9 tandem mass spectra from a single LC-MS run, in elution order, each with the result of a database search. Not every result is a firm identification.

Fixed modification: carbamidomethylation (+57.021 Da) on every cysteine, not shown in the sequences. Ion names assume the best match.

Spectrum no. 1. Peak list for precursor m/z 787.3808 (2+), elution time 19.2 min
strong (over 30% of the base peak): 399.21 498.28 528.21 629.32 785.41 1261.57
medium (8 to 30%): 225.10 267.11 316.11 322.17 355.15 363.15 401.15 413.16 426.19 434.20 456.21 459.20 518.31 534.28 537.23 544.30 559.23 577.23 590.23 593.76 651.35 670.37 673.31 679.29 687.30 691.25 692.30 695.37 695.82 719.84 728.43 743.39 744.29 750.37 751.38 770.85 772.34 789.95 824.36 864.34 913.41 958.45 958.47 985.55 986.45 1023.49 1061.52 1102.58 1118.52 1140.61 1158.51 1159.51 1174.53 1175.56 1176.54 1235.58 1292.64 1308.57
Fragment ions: y3 (399.21), y7 (785.41), y5 (629.32), y4 (498.28), y11 (1261.57), b11-NH3 isotope (1159.51), y10 (1174.53), b7-NH3 (772.34), y8-NH3 (986.45), b11-NH3 (1158.51), b11 (1175.56)
Assignment: LAQSNGW(+31.99)GVMVSHR
Estimated confidence: 40%
Lower-ranked matches: none

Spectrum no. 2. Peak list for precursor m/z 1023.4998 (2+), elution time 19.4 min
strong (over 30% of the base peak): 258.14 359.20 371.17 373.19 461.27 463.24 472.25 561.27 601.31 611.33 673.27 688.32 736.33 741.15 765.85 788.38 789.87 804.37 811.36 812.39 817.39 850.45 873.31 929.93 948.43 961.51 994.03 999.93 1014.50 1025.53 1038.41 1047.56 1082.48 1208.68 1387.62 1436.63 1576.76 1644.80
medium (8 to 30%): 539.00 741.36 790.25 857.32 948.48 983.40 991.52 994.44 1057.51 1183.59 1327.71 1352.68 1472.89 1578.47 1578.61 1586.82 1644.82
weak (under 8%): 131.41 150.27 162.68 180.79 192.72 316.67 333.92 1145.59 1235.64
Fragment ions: precursor-H2O 2+ (1014.50), b4 (472.25), y4 (461.27), y9 (1047.56), b7 (811.36), y16-NH3 2+ (929.93), b3 (373.19), y8 (948.48), y11 (1235.64)
Assignment: VAW(+15.99)VSHDSTVCLVDADKK
Estimated confidence: 40%
Lower-ranked matches: none

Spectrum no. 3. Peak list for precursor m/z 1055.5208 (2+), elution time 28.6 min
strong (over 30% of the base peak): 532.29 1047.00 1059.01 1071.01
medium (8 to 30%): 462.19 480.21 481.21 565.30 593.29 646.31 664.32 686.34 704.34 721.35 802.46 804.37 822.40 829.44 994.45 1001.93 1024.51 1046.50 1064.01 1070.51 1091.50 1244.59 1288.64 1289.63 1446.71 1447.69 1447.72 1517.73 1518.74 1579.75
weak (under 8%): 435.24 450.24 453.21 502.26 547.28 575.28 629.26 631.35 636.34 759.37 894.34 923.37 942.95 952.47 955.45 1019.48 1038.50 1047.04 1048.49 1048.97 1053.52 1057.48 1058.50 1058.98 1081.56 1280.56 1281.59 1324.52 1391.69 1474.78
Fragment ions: y4 (532.29), precursor-NH3 2+ (1047.00), y15 isotope (1518.74), y15 (1517.73), b7 (664.32), precursor-H2O 2+ (1046.50), b6 (593.29), b11 (994.45), b8 (721.35), y14 isotope (1447.72), b7-H2O (646.31), b5 (480.21), b5-H2O (462.19), b9 (822.40), a6 (565.30), b9-H2O (804.37), y14 (1446.71), y13-H2O 2+ (686.34), y12 (1288.64), b6-H2O (575.28), y3 (435.24), a7 (636.34), y5 (631.35), y15 2+ (759.37)
Assignment: ATGSYIAGTN(+0.98)GNSNGLVPM(+15.99)LR
Estimated confidence: 55%
Lower-ranked matches: ATGSYIAGTNGNSN(+0.98)GLVPM(+15.99)LR, probability 20%; ATGSYIAGTNGN(+0.98)SNGLVPM(+15.99)LR, probability 5%
Localization is not certain.
From protein: Ribonucleoside-diphosphate reductase large subunit (Rrm1, P07742)

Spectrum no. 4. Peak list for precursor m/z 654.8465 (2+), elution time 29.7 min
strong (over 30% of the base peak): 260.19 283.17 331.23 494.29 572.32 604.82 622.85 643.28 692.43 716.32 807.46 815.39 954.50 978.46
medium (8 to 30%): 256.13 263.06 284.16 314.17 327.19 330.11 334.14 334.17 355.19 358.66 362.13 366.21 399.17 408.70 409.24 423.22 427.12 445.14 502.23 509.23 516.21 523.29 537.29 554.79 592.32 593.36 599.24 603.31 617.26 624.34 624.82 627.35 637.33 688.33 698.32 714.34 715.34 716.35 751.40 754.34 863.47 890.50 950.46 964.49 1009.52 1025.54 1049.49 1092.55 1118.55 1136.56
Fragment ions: b8 (815.39), y7 (807.46), precursor-CH4SO 2+ (622.85), y4 (494.29), b9 (978.46), y2 (260.19), y8 (954.50), b7 (716.32), y3 (331.23), y6 (692.43), y10 2+ (554.79), y8-CH4SO (890.50), y5 (593.36), b8-CH4SO (751.40), b10 (1049.49), b6 (617.26), b5 (502.23), b4 (355.19), b7-H2O (698.32), a9 (950.46), y9 (1025.54), int. VYA (334.17), b6-H2O (599.24), int. DVV (314.17), a7 (688.33), b3 (284.16)
Assignment: TVT(-18.01)AM(+15.99)DVVYALK
Estimated confidence: 75%
Lower-ranked matches: T(-18.01)VTAM(+15.99)DVVYALK, probability 10%
Localization is not certain.

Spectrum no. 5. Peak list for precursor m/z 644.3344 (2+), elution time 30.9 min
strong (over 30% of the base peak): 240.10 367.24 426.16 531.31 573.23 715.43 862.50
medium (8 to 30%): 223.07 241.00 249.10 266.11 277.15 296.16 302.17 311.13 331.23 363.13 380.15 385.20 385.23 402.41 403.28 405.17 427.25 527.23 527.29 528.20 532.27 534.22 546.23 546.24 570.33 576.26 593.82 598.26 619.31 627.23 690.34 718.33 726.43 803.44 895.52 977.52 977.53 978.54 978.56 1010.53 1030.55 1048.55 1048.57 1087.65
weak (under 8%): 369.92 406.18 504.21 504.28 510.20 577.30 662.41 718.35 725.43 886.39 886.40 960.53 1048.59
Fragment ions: y7 (715.43), y5 (531.31), y8 (862.50), b5 (573.23), b2 (240.10), b4 (426.16), int. AIEA (385.20), b3 (311.13), y10 (1048.57), int. ADFA (405.17), y3 (331.23), y10-H2O (1030.55), y9 (977.53), int. IEAL (427.25), b2-NH3 (223.07), b8 (886.39)
Assignment: (-18.01)-EQADFAIEALAK
Estimated confidence: 65%
Lower-ranked matches: (-18.01)-EQADFALEALAK, probability 10%
I/L variants: identical fragment masses.

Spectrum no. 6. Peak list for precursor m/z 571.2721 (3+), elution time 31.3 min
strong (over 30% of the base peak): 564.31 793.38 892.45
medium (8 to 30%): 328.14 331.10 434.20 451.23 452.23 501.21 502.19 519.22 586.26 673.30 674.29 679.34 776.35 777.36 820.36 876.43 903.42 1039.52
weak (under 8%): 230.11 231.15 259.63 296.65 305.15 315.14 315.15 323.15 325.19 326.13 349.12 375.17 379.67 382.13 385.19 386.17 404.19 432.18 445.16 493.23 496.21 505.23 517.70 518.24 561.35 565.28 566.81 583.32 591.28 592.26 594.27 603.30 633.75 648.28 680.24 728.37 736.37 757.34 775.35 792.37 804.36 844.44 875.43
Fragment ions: y6 (793.38), y7 (892.45), y4 (564.31), y5 (679.34), b8 (820.36), y3 (451.23), b7 (673.30), y6-NH3 (776.35), y8 (1039.52), y3-NH3 (434.20), int. IM(+15.99)N (375.17), y7-NH3 (875.43), a8 (792.37), int. DIFE (505.23), int. M(+15.99)NS (349.12), b4 (325.19)
Assignment: AT(-18.01)GIM(+15.99)NSFVNDIFER
Estimated confidence: 75%
Lower-ranked matches: ATGIM(+15.99)NS(-18.01)FVNDIFER, probability 10%
Localization is not certain.
From protein: Core Histone H2A/H2B/H3 domain-containing protein (H2bc22, Q8C622)

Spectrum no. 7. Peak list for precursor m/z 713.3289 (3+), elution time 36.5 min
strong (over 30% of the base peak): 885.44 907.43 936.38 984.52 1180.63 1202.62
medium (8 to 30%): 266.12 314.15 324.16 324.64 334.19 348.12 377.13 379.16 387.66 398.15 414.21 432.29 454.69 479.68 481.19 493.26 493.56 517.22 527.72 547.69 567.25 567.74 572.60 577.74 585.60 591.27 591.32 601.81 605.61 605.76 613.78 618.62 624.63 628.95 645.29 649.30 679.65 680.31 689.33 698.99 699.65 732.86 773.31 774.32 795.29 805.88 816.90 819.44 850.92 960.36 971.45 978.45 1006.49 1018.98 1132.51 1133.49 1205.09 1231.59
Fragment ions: y8 (907.43), b8 (936.38), y11 (1202.62), b7 (773.31), y9 (1006.49), y11 2+ (601.81), y18 2+ (1018.98), b18-NH3 2+ (978.45), b11 (1231.59), b10 (1132.51), int. PVH (334.19), y3 (324.16)
Assignment: TPQDSPM(+15.99)YPVVPVHLDGTF plus a sodium ion in place of a proton (+21.982 Da), site not determined
Estimated confidence: 30%
Lower-ranked matches: none

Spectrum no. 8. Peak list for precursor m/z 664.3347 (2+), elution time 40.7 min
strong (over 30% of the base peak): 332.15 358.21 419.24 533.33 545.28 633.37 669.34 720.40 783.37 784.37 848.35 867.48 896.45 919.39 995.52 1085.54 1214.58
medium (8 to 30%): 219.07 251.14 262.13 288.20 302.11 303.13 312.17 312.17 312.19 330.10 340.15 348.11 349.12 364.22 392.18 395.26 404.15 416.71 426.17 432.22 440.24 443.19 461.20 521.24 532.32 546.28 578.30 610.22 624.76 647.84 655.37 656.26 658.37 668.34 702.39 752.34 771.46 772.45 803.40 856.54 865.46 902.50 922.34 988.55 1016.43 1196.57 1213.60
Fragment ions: y6 (720.40), y8 (1085.54), y7 (867.48), y9 (1214.58), y3 (419.24), y5 (633.37), y4 (532.32), b3 (461.20), y9-H2O (1196.57), y6-H2O (702.39), b3-H2O (443.19)
Assignment: LEW(+31.99)FSTLFPR
Estimated confidence: 90%
Lower-ranked matches: none
Modified residues: dioxidation on W3 | Elemental formula: C64H90N14O17 | From protein: Pre-mRNA-splicing factor 38B (Prpf38b, Q80SY5) | Order taken from the database: F8-R10

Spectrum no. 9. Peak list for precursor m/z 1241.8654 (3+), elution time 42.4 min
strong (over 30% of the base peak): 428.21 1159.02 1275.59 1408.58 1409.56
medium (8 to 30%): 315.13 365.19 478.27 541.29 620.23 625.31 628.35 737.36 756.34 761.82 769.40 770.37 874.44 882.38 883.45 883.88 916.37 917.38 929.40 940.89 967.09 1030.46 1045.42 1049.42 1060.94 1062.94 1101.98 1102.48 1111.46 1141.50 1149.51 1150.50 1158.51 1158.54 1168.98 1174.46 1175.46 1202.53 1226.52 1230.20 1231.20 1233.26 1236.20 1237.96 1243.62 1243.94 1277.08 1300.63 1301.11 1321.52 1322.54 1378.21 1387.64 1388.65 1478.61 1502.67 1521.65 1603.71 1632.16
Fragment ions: b4 (428.21), y18 2+ (1111.46), precursor-NH3 3+ (1236.20), b5 (541.29), y10 isotope (1322.54), b13 (1502.67), y9 isotope (1175.46), y9 (1174.46), b7 (770.37), y10 (1321.52), b8 (883.45), y8 (1045.42), y17 2+ (1060.94), b12 isotope (1388.65), b12 (1387.64), y12 (1521.65), y5 (625.31), y7 (916.37), b3 (315.13), y6 (756.34), y14 2+ (882.38), y19 2+ (1168.98), b14 (1603.71)
Assignment: NEALINDIM(+15.99)EDLDTNQDNQLSFEECMMLM(+31.99)AK
Estimated confidence: 45%
Lower-ranked matches: NEALINDIM(+15.99)EDLDTNQDNQLSFEECMM(+31.99)LMAK, probability 40%
Localization is not certain.
From protein: Protein S100-A9 (S100a9, P31725)

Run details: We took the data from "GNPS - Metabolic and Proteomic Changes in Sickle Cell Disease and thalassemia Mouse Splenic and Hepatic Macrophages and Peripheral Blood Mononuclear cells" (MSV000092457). The sample was taken from Mus musculus. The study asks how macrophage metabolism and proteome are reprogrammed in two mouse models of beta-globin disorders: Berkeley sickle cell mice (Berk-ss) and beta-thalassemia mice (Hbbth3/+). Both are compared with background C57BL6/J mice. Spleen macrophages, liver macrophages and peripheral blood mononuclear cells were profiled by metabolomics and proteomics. Enzyme used for proteolysis: trypsin. Data were collected on timsTOF Pro 2.